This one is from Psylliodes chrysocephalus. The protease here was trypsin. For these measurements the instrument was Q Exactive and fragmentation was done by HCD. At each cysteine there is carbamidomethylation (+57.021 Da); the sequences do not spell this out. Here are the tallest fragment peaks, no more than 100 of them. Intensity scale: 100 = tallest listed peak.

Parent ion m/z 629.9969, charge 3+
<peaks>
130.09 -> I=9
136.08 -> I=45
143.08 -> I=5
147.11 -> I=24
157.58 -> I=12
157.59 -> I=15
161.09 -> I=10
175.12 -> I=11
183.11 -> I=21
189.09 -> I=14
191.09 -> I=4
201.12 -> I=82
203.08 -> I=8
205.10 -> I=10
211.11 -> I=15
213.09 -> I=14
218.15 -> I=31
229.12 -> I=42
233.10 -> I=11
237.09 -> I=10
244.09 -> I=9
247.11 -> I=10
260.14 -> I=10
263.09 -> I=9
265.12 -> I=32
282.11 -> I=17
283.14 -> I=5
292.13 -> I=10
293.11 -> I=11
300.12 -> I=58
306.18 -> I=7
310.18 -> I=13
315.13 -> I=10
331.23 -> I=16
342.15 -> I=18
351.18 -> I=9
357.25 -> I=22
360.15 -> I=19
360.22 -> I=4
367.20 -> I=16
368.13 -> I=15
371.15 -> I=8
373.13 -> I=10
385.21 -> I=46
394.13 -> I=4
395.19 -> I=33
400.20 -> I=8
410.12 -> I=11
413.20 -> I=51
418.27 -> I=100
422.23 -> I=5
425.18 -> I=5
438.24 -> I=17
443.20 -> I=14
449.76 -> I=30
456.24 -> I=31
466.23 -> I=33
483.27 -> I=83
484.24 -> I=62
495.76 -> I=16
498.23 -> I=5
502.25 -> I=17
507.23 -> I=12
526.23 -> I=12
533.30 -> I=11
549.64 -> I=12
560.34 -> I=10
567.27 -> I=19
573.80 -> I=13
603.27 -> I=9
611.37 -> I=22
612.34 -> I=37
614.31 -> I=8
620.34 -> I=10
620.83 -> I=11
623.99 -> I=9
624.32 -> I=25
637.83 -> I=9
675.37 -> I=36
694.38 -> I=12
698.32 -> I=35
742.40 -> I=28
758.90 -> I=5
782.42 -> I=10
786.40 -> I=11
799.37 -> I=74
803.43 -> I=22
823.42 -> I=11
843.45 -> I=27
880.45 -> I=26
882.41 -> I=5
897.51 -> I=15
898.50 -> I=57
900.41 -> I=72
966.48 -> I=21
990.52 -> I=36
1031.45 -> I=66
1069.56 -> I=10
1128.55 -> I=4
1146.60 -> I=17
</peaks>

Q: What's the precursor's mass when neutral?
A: 1886.969 Da, obtained as 3 × (m/z − 1.00728).

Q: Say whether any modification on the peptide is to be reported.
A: No.

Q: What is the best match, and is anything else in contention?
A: {"KNEEIQGVFTMKPNPR": "very high, 99%"}

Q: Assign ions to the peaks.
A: 175.12 is y1; 306.18 is y5²⁺; 400.20 is b7²⁺; 422.23 is y7²⁺; 483.27 is y4; 495.76 is y8²⁺; 573.80 is b10²⁺; 611.37 is y5; 614.31 is b5; 623.99 is p-H2O³⁺; 624.32 is p-NH3³⁺; 637.83 is y11²⁺; 694.38 is y12²⁺; 742.40 is y6; 758.90 is y13²⁺; 823.42 is y14²⁺; 843.45 is y7; 880.45 is y15²⁺; 990.52 is y8; 1128.55 is b10-H2O; 1146.60 is b10
Probably mixed in: EVMTTMEQYK (2+), giving 147.11 is y1; 229.12 is b2; 310.18 is y2; 438.24 is y3; 698.32 is y5; 799.37 is y6; 900.41 is y7; 1031.45 is y8